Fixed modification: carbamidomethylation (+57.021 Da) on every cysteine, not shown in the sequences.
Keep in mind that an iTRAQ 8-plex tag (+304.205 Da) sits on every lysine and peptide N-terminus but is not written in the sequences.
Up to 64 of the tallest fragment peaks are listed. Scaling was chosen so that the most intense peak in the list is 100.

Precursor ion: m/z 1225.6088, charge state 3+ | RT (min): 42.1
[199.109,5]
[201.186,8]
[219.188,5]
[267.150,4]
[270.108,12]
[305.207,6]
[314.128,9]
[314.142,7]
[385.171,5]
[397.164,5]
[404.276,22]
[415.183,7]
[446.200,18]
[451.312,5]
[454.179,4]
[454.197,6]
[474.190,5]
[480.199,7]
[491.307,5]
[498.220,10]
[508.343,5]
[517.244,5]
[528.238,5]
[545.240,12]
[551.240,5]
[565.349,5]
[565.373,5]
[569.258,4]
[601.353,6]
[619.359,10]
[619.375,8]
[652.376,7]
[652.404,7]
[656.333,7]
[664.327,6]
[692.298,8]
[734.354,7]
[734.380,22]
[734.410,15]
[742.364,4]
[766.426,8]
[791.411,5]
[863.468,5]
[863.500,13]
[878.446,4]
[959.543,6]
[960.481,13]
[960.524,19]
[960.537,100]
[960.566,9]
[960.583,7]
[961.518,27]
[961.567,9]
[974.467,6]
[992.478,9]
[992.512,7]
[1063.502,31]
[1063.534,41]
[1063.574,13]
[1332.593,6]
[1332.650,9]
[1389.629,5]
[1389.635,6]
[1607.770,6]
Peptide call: VSQ(deam)NGSNAPGDGFAFFIAPTDTTIPPNSGGK selected as M+1 0.75; else VSQN(deam)GSNAPGDGFAFFIAPTDTTIPPN(deam)SGGK 0.15
Precursor neutral mass: 3673.805 Da (M+1 peak)
Explained peaks (best match):
[199.109,5] n/a
[201.186,8] n/a
[219.188,5] n/a
[267.150,4] n/a
[270.108,12] int(PGD)
[305.207,6] n/a
[314.128,9] n/a
[314.142,7] n/a
[385.171,5] int(APTD)
[397.164,5] n/a
[404.276,22] b1
[415.183,7] int(PTDT)
[446.200,18] n/a
[451.312,5] y1
[454.179,4] n/a
[454.197,6] n/a
[474.190,5] n/a
[480.199,7] n/a
[491.307,5] b2
[498.220,10] n/a
[508.343,5] y2
[517.244,5] n/a
[528.238,5] n/a
[545.240,12] n/a
[551.240,5] n/a
[565.349,5] y3
[565.373,5] n/a
[569.258,4] n/a
[601.353,6] n/a
[619.359,10] n/a
[619.375,8] n/a
[652.376,7] n/a
[652.404,7] y4
[656.333,7] n/a
[664.327,6] n/a
[692.298,8] n/a
[734.354,7] n/a
[734.380,22] n/a
[734.410,15] b4
[742.364,4] n/a
[766.426,8] y5
[791.411,5] b5
[863.468,5] n/a
[863.500,13] y6
[878.446,4] b6
[959.543,6] n/a
[960.481,13] n/a
[960.524,19] y16^2+
[960.537,100] y7
[960.566,9] n/a
[960.583,7] n/a
[961.518,27] n/a
[961.567,9] n/a
[974.467,6] b7-H2O
[992.478,9] b7
[992.512,7] n/a
[1063.502,31] n/a
[1063.534,41] b8
[1063.574,13] n/a
[1332.593,6] n/a
[1332.650,9] b11
[1389.629,5] n/a
[1389.635,6] b12
[1607.770,6] b14

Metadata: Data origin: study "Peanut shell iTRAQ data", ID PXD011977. Sample origin: Arachis hypogaea. The sample: run type: fraction series; material: shell; extract: high-pH reversed-phase peptide fraction; itraq channels: mixed treatment conditions. The peptides result from digestion with trypsin. Spectrometer: TripleTOF 5600.